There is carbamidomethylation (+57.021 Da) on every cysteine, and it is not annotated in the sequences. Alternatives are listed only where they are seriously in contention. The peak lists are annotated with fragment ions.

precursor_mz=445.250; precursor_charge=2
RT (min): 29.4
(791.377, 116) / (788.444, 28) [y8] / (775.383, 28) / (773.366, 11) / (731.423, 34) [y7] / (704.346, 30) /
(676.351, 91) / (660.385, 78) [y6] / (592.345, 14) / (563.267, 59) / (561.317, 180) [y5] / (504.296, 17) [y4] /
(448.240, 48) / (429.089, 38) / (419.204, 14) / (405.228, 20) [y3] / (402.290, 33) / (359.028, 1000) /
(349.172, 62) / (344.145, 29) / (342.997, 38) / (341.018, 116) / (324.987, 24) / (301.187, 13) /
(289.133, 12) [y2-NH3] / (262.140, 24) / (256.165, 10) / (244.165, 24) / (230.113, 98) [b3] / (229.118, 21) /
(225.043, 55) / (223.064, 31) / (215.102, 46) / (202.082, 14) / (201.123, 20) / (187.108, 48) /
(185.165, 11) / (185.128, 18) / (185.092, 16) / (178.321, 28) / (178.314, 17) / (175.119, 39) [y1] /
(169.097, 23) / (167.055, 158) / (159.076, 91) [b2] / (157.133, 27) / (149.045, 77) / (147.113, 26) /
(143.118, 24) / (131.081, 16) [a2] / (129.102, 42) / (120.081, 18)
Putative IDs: {"TGAVGVVMR": "99%"}
PTMs: none; Backbone bonds with an ion: 7 of 8; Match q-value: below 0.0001; Order not shown by the fragments: V7-M8
Likely also present: VDIDVSDK/2 at m/z 445.73, with y1 147.113, b2 215.102, y2 262.140, y3 349.172, y4 448.240, y5 563.267, y6 676.351, y7 791.377

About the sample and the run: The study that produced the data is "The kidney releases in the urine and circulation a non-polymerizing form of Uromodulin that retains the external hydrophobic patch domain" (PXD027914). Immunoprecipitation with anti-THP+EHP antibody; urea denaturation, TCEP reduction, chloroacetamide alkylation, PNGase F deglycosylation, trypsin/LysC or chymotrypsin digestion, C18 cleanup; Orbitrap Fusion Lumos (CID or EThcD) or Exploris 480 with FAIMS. The sample: organism: Homo sapiens; method: Orbitrap Fusion Lumos, trypsin digest, EThcD. The proteins underwent trypsin digestion. Ion dissociation was performed by HCD.